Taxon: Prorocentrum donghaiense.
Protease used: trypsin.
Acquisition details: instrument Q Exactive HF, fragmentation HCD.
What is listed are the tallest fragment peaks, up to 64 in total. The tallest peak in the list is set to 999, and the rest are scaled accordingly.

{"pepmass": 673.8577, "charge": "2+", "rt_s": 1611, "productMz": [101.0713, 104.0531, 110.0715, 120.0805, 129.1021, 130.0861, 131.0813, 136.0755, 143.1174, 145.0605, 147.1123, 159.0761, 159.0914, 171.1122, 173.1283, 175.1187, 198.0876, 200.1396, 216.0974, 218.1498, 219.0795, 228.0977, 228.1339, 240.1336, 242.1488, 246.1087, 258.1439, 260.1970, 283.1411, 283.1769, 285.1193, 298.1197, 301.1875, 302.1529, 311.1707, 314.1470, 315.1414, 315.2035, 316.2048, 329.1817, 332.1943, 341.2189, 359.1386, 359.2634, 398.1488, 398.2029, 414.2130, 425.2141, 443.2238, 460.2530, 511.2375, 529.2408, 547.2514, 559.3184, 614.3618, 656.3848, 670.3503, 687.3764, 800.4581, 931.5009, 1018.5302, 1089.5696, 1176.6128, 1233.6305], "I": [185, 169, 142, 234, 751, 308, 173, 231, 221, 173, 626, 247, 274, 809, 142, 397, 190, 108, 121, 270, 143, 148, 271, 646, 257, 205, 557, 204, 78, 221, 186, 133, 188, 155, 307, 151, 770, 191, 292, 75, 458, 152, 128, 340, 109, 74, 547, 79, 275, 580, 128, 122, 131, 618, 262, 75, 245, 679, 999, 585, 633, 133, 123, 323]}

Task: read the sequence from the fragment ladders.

The 2+ precursor at m/z 673.8577 corresponds to a neutral mass of 1345.701 Da.

Start at 19.018 (water plus a proton) and follow the y series from the C-terminus:
y1 147.1123: +128.0945 = K
y2 218.1498: +71.0375 = A
y3 332.1943: +114.0445 = N
y4 460.2530: +128.0587 = Q
y5 559.3184: +99.0654 = V
y6 687.3764: +128.0580 = Q
y7 800.4581: +113.0817 = L/I
y8 931.5009: +131.0428 = M
y9 1018.5302: +87.0293 = S
y10 1089.5696: +71.0394 = A
y11 1176.6128: +87.0432 = S
y12 1233.6305: +57.0177 = G
From the end of the y ladder to the whole peptide (MH+): 113.08 = L/I

The b series is read from the N-terminus and starts from a proton (1.007):
b2 171.1122: +170.1049 = perhaps A + V, or G + L/I (order unknown)
b3 258.1439: +87.0317 = S
b4 329.1817: +71.0378 = A
b6 547.2514: +218.0697 = perhaps A + M(+15.99), or M + S (order unknown)

Match: IGSASMLQVQNAK, calculated mass 1345.702 Da. Note that the steps do not separate L from I.

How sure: almost certain
Peak identities: 800.4581 is y7, 171.1122 is b2, 129.1021 is y1-H2O, 687.3764 is y6, 240.1336 is b3-H2O, 1018.5302 is y9, 147.1123 is y1, 559.3184 is y5, 931.5009 is y8, 460.2530 is y4, 258.1439 is b3, 332.1943 is y3, 1233.6305 is y12, 130.0861 is y1-NH3, 311.1707 is b4-H2O, 443.2238 is y4-NH3, 228.1339 is QV internal, 218.1498 is y2, 242.1488 is LQ internal, 159.0761 is SA internal, 670.3503 is y6-NH3, 143.1174 is a2, 246.1087 is SAS internal, 198.0876 is GSA-H2O internal, 301.1875 is a4, 101.0713 is Q immonium, 131.0813 is SA-CO internal, 145.0605 is GS internal, 104.0531 is M immonium, 341.2189 is LQV internal, 314.1470 is QNA internal, 228.0977 is SAS-H2O internal, 219.0795 is SM internal, 1089.5696 is y10, 547.2514 is b6, 1176.6128 is y11, 529.2408 is b6-H2O, 216.0974 is GSA internal, 200.1396 is y2-H2O, 329.1817 is b4, 398.2029 is b5-H2O